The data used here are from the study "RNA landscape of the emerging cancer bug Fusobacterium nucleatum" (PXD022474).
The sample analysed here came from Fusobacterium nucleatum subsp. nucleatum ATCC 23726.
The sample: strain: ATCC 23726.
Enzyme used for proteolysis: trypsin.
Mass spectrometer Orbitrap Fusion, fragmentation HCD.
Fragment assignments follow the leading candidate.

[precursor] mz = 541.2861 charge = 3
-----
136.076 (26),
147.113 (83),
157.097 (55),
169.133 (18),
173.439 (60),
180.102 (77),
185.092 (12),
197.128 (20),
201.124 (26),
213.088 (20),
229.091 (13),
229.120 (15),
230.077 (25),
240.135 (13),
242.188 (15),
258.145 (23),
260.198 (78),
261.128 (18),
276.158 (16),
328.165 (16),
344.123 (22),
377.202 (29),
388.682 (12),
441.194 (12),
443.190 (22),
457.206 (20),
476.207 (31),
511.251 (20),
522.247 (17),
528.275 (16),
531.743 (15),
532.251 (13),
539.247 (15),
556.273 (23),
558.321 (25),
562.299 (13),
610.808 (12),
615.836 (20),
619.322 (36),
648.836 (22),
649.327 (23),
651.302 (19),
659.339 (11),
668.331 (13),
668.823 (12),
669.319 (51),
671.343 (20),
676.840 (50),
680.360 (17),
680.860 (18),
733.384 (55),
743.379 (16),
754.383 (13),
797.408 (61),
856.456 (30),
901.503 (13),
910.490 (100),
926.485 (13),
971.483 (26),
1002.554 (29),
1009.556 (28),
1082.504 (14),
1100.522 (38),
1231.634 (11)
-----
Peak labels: 147.113 is y1 +K | 276.158 is y2 +E | 377.202 is y3 +T | 669.319 is y5 +EY | 797.408 is y6 +K | 910.490 is y7 +I | 1009.556 is y8 +V | 562.299 is y9²⁺ +N | 619.322 is y10²⁺ +N | 676.840 is y11²⁺ +D | 733.384 is y12²⁺ +L | 157.097 is b2 +GV | 258.145 is y2-H2O | 180.102 is y3-H2O²⁺ | 522.247 is y4-H2O | 651.302 is y5-H2O | 610.808 is y10-NH3²⁺ | 668.331 is y11-NH3²⁺ | 242.188 is a3 | 201.124 is int LD-CO | 229.091 is int NN | 229.120 is int LD | 230.077 is int DN | 328.165 is int NNV | 344.123 is int DNN | 443.190 is int DNNV | 457.206 is int LDNN | 136.076 is Imm-Y
Possible sequences:
1. GVLDNNVIKEYTEK (99%)
PTMs: none | Theoretical neutral mass: 1620.8359 Da | Explained intensity: 55%